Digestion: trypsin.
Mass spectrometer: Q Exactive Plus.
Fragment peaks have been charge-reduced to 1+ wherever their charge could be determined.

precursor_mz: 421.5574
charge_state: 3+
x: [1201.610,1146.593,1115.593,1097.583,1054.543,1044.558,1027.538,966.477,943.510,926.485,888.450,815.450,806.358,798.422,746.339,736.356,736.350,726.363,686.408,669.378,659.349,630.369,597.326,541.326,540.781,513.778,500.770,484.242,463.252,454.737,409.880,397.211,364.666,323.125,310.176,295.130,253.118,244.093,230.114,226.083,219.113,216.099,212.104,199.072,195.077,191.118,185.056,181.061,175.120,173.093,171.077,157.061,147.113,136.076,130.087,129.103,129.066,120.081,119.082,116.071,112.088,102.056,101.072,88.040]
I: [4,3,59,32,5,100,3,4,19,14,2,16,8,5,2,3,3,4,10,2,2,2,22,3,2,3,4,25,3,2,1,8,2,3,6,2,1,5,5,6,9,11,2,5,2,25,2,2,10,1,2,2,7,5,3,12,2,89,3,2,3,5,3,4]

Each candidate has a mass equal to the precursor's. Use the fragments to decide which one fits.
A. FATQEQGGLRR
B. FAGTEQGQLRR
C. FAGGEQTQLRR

FATQEQGGLRR, candidate A. Count of matched b and y ions: 7 for A, 4 for B and 4 for C.

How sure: very strong
Marked peaks:
Q immonium	101.07
E immonium	102.06
R-NH3 immonium	112.09
F immonium	120.08
int. AT	173.09
y1	175.12
a2	191.12
int. TQ-H2O	212.10
b2	219.11
int. TQ	230.11
y8-H2O^2	463.25
y9-H2O^2	513.78
y5-NH3	541.33
y6-NH3	669.38
y6	686.41
y7-NH3	798.42
y7	815.45
y8-NH3	926.49
y8	943.51
y9-NH3	1027.54
y9	1044.56
y10-H2O	1097.58
y10	1115.59